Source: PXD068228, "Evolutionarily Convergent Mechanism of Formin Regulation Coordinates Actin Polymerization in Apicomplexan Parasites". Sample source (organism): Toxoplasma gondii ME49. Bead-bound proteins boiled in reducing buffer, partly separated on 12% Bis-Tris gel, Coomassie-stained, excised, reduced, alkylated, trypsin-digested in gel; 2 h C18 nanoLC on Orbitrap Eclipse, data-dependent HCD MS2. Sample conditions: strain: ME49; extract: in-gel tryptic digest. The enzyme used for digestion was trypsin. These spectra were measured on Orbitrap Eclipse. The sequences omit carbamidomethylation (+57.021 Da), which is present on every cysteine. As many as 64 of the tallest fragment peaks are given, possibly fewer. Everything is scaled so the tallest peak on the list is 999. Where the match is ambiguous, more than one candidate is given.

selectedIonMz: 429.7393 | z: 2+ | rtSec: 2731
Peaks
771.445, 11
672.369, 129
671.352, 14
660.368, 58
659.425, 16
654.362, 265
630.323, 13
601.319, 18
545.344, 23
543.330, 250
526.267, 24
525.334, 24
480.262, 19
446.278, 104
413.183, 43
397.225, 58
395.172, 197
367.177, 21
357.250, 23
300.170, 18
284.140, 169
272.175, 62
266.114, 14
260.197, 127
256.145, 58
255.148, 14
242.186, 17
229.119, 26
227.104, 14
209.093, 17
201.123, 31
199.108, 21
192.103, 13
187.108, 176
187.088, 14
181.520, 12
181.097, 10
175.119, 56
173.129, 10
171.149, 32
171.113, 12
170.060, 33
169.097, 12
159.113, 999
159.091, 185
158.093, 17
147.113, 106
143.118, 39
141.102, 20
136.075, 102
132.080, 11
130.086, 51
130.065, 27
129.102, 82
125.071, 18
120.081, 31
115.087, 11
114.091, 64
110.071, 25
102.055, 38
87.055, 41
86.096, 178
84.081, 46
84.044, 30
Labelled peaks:
| m/z | ion |
|---|---|
| 147.113 | y1 +K |
| 260.197 | y2 +L |
| 446.278 | y3 +W |
| 543.330 | y4 +P |
| 672.369 | y5 +E |
| 771.445 | y6 +V |
| 187.108 | b2 +SV |
| 129.102 | y1-H2O |
| 130.086 | y1-NH3 |
| 242.186 | y2-H2O |
| 654.362 | y5-H2O |
| 169.097 | b2-H2O |
| 159.113 | a2 |
| 199.108 | internal EP-CO |
| 201.123 | internal VE-CO |
| 209.093 | internal EP-H2O |
| 227.104 | internal EP |
| 229.119 | internal VE |
| 256.145 | internal PW-CO |
| 272.175 | internal WL-CO |
| 284.140 | internal PW |
| 300.170 | internal WL |
| 395.172 | internal EPW-H2O |
| 397.225 | internal PWL |
| 413.183 | internal EPW |
| 526.267 | internal EPWL |
| 84.044 | imm E-H2O |
| 84.081 | imm K-NH3 |
| 86.096 | imm L/I |
| 102.055 | imm E |
| 159.091 | imm W |
Candidate sequences:
1. SVEPWLK (99%)
Mods: none
Calculated mass: 857.4647 Da
Precursor mass error: -0.8 ppm
Matched intensity: 81%
Cleavages seen: 6 of 6
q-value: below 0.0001
Protein's organism: Toxoplasma gondii
Neutral mass: 857.464 Da
Stretches of unproven order: none